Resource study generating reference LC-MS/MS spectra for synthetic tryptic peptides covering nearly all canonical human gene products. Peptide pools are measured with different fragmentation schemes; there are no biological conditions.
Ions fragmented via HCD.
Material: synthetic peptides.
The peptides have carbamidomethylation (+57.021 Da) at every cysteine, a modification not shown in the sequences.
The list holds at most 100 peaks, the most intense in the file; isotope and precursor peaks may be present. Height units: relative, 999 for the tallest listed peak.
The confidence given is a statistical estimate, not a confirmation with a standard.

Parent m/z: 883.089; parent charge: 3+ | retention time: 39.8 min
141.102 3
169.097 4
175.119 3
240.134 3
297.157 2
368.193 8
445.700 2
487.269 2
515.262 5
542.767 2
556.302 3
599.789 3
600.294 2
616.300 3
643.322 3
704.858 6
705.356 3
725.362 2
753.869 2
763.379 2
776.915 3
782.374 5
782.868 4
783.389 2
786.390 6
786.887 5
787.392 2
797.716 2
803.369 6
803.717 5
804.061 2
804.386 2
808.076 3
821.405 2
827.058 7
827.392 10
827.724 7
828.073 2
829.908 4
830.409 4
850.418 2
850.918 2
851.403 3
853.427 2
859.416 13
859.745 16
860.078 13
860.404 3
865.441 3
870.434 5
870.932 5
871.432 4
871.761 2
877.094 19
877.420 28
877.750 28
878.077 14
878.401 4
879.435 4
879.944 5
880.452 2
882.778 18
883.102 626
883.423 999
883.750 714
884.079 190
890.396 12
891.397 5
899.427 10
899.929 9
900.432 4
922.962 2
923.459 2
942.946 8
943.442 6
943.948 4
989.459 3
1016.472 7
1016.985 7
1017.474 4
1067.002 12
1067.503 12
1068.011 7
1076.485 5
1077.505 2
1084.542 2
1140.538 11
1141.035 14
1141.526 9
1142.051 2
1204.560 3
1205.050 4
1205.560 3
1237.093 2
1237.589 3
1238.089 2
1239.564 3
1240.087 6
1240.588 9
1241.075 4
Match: APAQFTFSPHGGPIYSVSCSPFHR
Certainty: strong
PTMs: only the fixed ones
Formula: C121H171N33O33S
Matched intensity: 12%
Cleavages seen: 19 of 23
Precursor neutral mass: 2646.245 Da
Explained peaks: 141.10 [a2+], 169.10 [b2+], 175.12 [y1+], 240.13 [b3+], 297.16 [PAQ internal], 368.19 [b4+], 445.70 [y7++], 487.27 [a5+], 515.26 [b5+], 542.77 [b10++], 556.30 [y4+], 599.79 [b12++], 600.29 [b12++ M+1], 616.30 [b6+], 643.32 [y5+], 704.86 [b14++], 705.36 [b14++ M+1], 725.36 [y12++], 753.87 [y13++], 763.38 [b7+], 782.37 [y14++], 782.87 [y14++ M+1], 786.39 [b15++], 786.89 [b15++ M+1], 787.39 [b15++ M+2], 803.37 [y6+], 821.41 [b16-NH3++], 827.06 [y22+++], 827.39 [y22+++ M+1], 827.72 [y22+++ M+2], 829.91 [b16++], 830.41 [b16++ M+1], 850.42 [b8+], 859.42 [y23+++], 859.75 [y23+++ M+1], 860.08 [y23+++ M+2], 870.43 [b17-H2O++], 870.93 [b17-H2O++ M+1], 871.43 [b17-H2O++ M+2], 877.09 [precursor-H2O+++], 879.44 [b17++], 879.94 [b17++ M+1], 880.45 [b17++ M+2], 890.40 [y7+], 891.40 [y7+ M+1], 899.43 [y16++], 899.93 [y16++ M+1], 900.43 [y16++ M+2], 922.96 [b18++], 923.46 [b18++ M+1], 942.95 [y17++], 943.44 [y17++ M+1], 943.95 [y17++ M+2], 989.46 [y8+], 1016.47 [y18++], 1067.00 [y19++], 1067.50 [y19++ M+1], 1068.01 [y19++ M+2], 1076.49 [y9+], 1084.54 [b10+], 1140.54 [y20++], 1141.04 [y20++ M+1], 1204.56 [y21++], 1237.09 [b23++], 1237.59 [b23++ M+1], 1238.09 [b23++ M+2], 1239.56 [y10+], 1240.09 [y22++], 1240.59 [y22++ M+1]